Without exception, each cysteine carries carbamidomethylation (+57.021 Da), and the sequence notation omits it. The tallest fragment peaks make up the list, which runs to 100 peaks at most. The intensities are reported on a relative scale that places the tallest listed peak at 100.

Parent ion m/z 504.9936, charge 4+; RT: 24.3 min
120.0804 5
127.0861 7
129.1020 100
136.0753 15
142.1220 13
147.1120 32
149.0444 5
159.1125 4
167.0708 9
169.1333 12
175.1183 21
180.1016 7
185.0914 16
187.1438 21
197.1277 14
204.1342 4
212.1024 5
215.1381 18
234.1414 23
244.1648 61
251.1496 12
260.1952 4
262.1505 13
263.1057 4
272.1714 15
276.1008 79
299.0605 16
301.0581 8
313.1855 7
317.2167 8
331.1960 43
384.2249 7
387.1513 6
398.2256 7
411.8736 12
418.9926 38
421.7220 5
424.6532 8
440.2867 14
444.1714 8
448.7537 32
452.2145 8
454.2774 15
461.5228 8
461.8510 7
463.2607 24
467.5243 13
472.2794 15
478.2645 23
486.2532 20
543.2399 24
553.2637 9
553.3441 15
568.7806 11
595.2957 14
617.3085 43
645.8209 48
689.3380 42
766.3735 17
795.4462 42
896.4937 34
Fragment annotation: y1 147.1120, y2 234.1414, y3 331.1960, y10^2 568.7806, y11^2 617.3085, y11^3 411.8736, y12^2 645.8209, y13^2 689.3380, y15^2 766.3735, b2 197.1277, b6 543.2399, y1-H2O 129.1020, y3-H2O 313.1855, a2 169.1333, int PSSD 387.1513, int PSSDG 444.1714
Peptide candidates:
  VPSSDGPSGPCRPPASHPSK [99%]
Formula: C84H133N27O29S; Precursor error: -1.5 ppm; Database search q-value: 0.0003; From protein: R3H and coiled-coil domain-containing protein 1 (R3hcc1, Q8BSI6); Residues: 84-103; Species: Mus musculus; Precursor neutral mass: 2015.945 Da; Order not shown by the fragments: V1-P2, S3-D5, C11-H17

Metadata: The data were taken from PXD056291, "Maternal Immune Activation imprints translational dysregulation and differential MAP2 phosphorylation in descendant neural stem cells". Taxonomy: Mus musculus. The sample: material: neural stem cell line from fetal forebrain. The digestion used trypsin. MS instrument: Q Exactive.